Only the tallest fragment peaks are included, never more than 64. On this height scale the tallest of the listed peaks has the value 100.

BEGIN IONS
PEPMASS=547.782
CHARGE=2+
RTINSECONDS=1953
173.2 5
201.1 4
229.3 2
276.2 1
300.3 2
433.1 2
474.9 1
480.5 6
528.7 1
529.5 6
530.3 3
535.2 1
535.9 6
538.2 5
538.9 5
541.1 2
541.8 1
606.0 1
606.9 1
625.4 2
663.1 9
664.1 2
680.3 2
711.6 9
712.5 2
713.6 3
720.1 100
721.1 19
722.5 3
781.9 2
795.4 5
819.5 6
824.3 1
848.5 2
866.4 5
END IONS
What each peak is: y2 (229.3); y3 (300.3); precursor-H2O^2 (538.9); b7 (680.3); y7 (722.5); b8 (795.4); y8 (819.5); b9-H2O (848.5); b9 (866.4)
Interpretation: GMSPPPLDAPL [0.90]
PTMs: none | Formula: C49H79N11O15S | Intensity explained: 14% | Cleavages seen: 5 of 10 | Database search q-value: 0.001 | Cleavage: one end was not made by the enzyme | Order taken from the database: G1-S3, P5-L7, P10-L11

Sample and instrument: Organism(s): Arabidopsis thaliana. Peptides were produced with trypsin as the protease. Fragmentation was carried out by CID, with LTQ Orbitrap as the instrument. Fragment tolerance: 0.5 m/z.